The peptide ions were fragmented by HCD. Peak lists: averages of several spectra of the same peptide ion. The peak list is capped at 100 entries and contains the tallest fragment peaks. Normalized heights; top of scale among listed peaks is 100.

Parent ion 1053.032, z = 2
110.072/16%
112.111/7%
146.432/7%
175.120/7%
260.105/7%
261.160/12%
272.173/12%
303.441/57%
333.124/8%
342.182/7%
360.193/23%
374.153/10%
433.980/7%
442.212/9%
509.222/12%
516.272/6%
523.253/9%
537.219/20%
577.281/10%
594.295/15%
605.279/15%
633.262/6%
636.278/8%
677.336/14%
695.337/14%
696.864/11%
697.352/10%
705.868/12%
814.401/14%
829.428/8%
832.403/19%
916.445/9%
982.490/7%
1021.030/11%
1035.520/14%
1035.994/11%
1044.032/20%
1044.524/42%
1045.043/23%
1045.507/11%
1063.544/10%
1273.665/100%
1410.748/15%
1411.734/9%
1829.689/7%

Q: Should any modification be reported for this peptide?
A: Yes, acetylation on the N-terminus.

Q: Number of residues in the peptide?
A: Length: 19 residues.

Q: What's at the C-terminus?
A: Arginine [R].

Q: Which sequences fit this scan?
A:
  [Acetyl]-VFAYATHPIFSGNAANNLR	firm

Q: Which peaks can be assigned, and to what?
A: 1273.665 is y12, 1044.524 is prec-NH3^2+, 360.193 is b3, 1045.043 is prec-NH3^2+ isotope, 1044.032 is prec-H2O^2+, 832.403 is b7, 110.072 is imm. H, 594.295 is b5, 1410.748 is y13, 814.401 is b7-H2O, 677.336 is b6-H2O, 695.337 is b6, 705.868 is y13^2+, 261.160 is a2, 1045.507 is y10-H2O, 696.864 is y13-H2O^2+, 1063.544 is y10, 697.352 is y13-NH3^2+, 523.253 is b4, 1411.734 is y13 isotope, 916.445 is y9, 829.428 is y8, 982.490 is y18^2+, 342.182 is b3-H2O, 175.120 is y1

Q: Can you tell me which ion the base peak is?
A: The ion y12 gives the peak at m/z 1273.665; it corresponds to the last 12 residues (PIFSGNAANNLR), charge 1+.

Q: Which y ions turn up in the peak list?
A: y1, y8, y9, y10, y12, y13 and y18.